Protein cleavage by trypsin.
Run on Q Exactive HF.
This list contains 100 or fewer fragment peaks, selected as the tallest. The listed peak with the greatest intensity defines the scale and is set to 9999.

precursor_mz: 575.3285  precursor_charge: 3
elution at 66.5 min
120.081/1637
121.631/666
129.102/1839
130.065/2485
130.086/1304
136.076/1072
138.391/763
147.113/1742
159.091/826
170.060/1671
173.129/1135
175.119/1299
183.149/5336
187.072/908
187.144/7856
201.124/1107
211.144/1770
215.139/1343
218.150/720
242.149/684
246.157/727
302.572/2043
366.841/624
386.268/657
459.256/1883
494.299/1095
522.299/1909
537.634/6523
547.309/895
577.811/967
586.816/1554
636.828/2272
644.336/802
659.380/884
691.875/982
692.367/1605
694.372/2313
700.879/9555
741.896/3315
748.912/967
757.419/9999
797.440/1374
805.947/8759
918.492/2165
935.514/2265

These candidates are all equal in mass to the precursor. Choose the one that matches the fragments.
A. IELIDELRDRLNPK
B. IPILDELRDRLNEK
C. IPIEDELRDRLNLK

Selected: B, IPILDELRDRLNEK. The number of matched b and y ions is 2 for A, 9 for B and 5 for C.

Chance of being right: 99%
Ions assigned:
* 129.102 = y1-H2O
* 130.086 = y1-NH3
* 147.113 = y1
* 183.149 = a2
* 211.144 = b2
* 522.299 = y8^2
* 537.634 = y13^3
* 577.811 = y9-H2O^2
* 586.816 = y9^2
* 644.336 = y10^2
* 659.380 = y5
* 691.875 = y11-H2O^2
* 692.367 = y11-NH3^2
* 700.879 = y11^2
* 748.912 = y12-NH3^2
* 757.419 = y12^2
* 797.440 = y13-NH3^2
* 805.947 = y13^2